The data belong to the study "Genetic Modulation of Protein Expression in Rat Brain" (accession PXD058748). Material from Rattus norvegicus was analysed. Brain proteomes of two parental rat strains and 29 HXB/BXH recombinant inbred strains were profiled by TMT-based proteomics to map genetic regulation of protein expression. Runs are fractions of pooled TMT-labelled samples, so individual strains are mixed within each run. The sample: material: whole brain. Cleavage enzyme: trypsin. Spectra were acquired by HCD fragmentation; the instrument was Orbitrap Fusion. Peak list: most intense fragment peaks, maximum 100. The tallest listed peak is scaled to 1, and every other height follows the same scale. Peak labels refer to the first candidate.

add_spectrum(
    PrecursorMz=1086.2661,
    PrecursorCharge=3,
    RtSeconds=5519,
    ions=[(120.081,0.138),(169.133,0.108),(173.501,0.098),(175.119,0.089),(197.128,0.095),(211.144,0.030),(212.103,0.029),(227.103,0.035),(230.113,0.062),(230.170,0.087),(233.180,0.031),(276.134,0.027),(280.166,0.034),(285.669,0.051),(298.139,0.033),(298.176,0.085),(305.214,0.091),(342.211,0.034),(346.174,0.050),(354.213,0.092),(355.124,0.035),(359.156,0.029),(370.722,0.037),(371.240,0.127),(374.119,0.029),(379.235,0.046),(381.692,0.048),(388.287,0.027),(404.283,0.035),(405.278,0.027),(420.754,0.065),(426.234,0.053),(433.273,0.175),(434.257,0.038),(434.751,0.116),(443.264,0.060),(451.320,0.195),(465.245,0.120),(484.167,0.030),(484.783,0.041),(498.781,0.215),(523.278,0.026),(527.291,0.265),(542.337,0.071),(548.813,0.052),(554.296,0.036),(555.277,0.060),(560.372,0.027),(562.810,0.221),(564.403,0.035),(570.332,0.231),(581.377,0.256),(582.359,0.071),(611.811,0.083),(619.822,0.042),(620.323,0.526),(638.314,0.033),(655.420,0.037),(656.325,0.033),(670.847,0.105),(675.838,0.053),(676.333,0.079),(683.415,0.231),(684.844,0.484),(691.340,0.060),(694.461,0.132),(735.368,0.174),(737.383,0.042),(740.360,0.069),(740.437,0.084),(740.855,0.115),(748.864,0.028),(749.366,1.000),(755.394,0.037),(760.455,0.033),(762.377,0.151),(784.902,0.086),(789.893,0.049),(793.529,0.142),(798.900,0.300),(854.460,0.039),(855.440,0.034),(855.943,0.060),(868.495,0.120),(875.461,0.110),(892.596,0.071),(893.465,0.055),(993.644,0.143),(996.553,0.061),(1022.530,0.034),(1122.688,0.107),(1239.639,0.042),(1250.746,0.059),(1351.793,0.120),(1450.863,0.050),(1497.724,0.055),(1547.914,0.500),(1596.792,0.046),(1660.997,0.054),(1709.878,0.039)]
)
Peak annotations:
b11 2+ 749.366
b9 2+ 620.323
y14 1547.914
b10 2+ 684.844
b12 2+ 798.900
b7 2+ 527.291
y5 581.377
b2 570.332
b3 683.415
b8 2+ 562.810
b6 2+ 498.781
b1 433.273
y9 993.644
y7 793.529
y6 694.461
y3 371.240
b5 868.495
y12 1351.793
b5 2+ 434.751
b11-NH3 2+ 740.855
int(PV-CO) 169.133
y10 1122.688
int(PV) 197.128
y3-NH3 354.213
intact tag 305.214
y1 175.119
int(PVT) 298.176
b4 740.437
b9-NH3 2+ 611.811
b10-NH3 2+ 676.333
y8 892.596
a2 542.337
b11-H2O 2+ 740.360
int(TQ) 230.113
b6 996.553
b13 2+ isotope 855.943
int(PVTQE) 555.277
y11 1250.746
b11 1497.724
y15 1660.997
b10-H2O 2+ 675.838
b5-NH3 2+ 426.234
b2 2+ 285.669
y13 1450.863
b12-H2O 2+ 789.893
b12 1596.792
b9 1239.639
b13 1709.878
b4 2+ 370.722
a3 655.420
b8-NH3 2+ 554.296
b3 2+ 342.211
b13 2+ 855.440
int(PVT-H2O) 280.166
int(PVTQET) 656.325
int(IP) 211.144
int(DEE) 374.119
int(TQ-H2O) 212.103
int(TQE) 359.156
a1 405.278
First choice: (tmtpro)-QHLGQQGADEEVIPVTQETVVLPIPVR
Confidence in the match: 99%
Modifications: a TMTpro tag on the N-terminus
Molecular formula: C138[13C]7H239N37[15N]2O45
Calculated monoisotopic mass: 3255.7788 Da
Explained intensity: 76%
Backbone bonds with an ion: 24 of 26
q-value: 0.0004
Measured neutral mass: 3255.776 Da
Order not fixed by the main ion series: P23-I24, P25-V26